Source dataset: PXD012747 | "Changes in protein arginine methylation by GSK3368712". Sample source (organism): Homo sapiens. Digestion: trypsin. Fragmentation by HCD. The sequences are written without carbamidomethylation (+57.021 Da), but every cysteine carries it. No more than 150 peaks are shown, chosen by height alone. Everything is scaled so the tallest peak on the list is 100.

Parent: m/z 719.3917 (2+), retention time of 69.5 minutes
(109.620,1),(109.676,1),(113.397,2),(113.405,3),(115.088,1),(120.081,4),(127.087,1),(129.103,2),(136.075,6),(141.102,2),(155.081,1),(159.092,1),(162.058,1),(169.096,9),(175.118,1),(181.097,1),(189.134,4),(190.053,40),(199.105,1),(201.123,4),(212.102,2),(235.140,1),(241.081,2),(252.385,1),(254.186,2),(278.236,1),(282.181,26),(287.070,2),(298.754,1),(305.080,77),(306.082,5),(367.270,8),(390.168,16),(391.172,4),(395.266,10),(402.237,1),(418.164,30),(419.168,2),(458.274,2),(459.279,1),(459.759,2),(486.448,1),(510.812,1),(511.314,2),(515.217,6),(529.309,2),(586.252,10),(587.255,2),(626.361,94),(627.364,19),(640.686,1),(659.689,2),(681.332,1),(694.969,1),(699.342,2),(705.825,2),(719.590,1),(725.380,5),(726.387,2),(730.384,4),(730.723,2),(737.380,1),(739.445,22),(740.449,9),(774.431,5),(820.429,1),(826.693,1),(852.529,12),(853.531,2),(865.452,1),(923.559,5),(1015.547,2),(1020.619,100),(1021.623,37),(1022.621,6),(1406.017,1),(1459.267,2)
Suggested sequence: [Acetyl]-M[Oxidation]DLPALLPAPTAR[Methyl] (firm)
Mods: acetylation on the N-terminus, oxidation on M1 and methylation on R13
Cleavages seen: 10 of 12
Species: Homo sapiens
Residues the ladder does not order: P10-A12
Peaks accounted for:
internal-PA-CO: 141.10
a1: 162.06
internal-PA: 169.10
y1: 189.13
b1: 190.05
b2-CH4SO: 241.08
internal-LPA: 282.18
b2-H2O: 287.07
b2: 305.08
b2 M+1: 306.08
a3: 390.17
a3 M+1: 391.17
internal-LPAL: 395.27
b3: 418.16
b3 M+1: 419.17
y4: 458.27
y4 M+1: 459.28
y10^2: 510.81
b4: 515.22
y5: 529.31
b5: 586.25
b5 M+1: 587.26
y6: 626.36
y6 M+1: 627.36
b6-H2O: 681.33
b6: 699.34
y7: 739.45
y7 M+1: 740.45
y8: 852.53
y8 M+1: 853.53
y9: 923.56
y10: 1020.62
y10 M+1: 1021.62
y10 M+2: 1022.62